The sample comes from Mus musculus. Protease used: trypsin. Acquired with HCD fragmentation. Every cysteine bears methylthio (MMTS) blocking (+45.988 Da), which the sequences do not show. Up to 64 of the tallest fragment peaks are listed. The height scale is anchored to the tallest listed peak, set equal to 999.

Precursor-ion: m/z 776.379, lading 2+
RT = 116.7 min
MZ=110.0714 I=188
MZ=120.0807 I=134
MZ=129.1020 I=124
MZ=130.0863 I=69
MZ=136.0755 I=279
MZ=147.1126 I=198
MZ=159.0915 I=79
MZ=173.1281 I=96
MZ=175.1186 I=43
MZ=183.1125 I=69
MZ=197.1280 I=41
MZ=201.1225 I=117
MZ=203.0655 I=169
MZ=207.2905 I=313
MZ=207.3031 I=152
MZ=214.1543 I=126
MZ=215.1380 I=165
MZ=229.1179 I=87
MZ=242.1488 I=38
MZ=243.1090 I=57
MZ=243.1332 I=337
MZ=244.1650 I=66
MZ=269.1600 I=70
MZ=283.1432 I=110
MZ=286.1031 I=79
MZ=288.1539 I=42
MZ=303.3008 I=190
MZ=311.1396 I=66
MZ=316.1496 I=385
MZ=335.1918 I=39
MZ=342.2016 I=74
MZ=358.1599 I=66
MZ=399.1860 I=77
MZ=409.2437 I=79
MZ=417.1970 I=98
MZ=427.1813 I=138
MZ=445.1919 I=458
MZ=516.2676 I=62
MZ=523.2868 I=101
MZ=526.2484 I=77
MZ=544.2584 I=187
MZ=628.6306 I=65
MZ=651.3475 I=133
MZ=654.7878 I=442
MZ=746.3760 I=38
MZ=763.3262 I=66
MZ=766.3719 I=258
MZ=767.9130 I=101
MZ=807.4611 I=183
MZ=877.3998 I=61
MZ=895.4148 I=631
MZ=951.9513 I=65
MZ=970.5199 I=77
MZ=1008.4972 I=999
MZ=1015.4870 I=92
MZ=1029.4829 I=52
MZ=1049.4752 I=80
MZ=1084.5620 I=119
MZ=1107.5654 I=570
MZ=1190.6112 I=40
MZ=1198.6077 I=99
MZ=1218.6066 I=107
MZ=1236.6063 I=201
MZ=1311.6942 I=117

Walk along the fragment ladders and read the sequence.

The uncharged mass of the precursor at m/z 776.379 (2+) is 1550.743 Da.

y ladder as read from the C-terminus, with water plus a proton (19.018) as the base:
y1 147.1126: +128.0948 = K
y3 409.2437: +262.1311 = a gap that could be V + Y
y4 523.2868: +114.0431 = N
y5 651.3475: +128.0607 = Q
y6 766.3719: +115.0244 = D
y7 895.4148: +129.0429 = E
y8 1008.4972: +113.0824 = L/I
y9 1107.5654: +99.0682 = V
y10 1236.6063: +129.0409 = E
MH+ exceeds the last y ion by 315.14, corresponding to a gap (residues unknown)

Start at 1.007 (a proton) and follow the b series from the N-terminus:
b2 203.0655: +202.0582 = a gap that could be A + M, or D + S
b3 316.1496: +113.0841 = L/I
b4 445.1919: +129.0423 = E
b5 544.2584: +99.0665 = V

These singly charged ions give only part of the sequence: {202.0582}LEVLEDQN{262.1311}K. L is written for L/I.

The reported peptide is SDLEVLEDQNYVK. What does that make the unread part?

202.0582 = SD (calculated 202.059)
262.1311 = YV (calculated 262.132)
Total: 1550.746 Da calculated, 1550.743 Da from the precursor.

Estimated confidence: very strong, 99%
Assigned peaks:
y8: 1008.4972
y7: 895.4148
y9: 1107.5654
b4: 445.1919
b3: 316.1496
LE internal: 243.1332
imm(Y): 136.0755
y6: 766.3719
y10: 1236.6063
y1: 147.1126
b5: 544.2584
b2: 203.0655
LE-CO internal: 215.1380
b4-H2O: 427.1813
y5: 651.3475
y1-H2O: 129.1020
DL-CO internal: 201.1225
y10-H2O: 1218.6066
y4: 523.2868
a4: 417.1970
DL internal: 229.1179
y3: 409.2437
b5-H2O: 526.2484
LEV internal: 342.2016
y1-NH3: 130.0863
DLE internal: 358.1599
a5: 516.2676
y7-H2O: 877.3998
QN internal: 243.1090
a3: 288.1539